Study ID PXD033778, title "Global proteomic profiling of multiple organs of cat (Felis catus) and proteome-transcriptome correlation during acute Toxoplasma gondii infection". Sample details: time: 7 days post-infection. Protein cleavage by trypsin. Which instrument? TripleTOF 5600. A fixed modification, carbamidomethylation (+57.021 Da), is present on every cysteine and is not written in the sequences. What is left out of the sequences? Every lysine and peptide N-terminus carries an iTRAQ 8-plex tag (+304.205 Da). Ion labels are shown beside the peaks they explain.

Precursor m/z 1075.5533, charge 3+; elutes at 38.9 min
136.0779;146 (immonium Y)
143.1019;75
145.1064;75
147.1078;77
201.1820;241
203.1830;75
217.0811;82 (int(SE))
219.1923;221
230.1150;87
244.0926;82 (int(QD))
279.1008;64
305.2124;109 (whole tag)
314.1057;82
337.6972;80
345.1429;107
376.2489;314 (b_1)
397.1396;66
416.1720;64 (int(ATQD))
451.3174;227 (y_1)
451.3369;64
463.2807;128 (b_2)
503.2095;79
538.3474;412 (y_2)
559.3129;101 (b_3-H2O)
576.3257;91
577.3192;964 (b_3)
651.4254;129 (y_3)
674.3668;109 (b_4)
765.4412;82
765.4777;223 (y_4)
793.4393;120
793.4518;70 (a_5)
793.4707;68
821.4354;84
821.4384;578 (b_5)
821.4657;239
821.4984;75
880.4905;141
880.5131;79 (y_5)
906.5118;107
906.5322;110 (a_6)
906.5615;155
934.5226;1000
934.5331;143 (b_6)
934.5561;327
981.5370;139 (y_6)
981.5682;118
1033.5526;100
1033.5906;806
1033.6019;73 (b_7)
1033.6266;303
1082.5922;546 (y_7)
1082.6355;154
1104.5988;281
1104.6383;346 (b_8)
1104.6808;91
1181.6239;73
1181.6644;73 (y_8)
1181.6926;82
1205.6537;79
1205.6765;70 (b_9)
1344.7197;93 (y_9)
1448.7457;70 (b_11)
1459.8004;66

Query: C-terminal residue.
Lysine, K.

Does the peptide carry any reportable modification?
Modifications to report: none.

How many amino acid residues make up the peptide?
Peptide length = 24 residues.

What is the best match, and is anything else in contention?
ASNPFLVATQDSETDYVTTDNLSK
Posterior probability: 99%

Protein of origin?
Reticulon (RTN4, A0ABI7VS56), residues 513 to 536.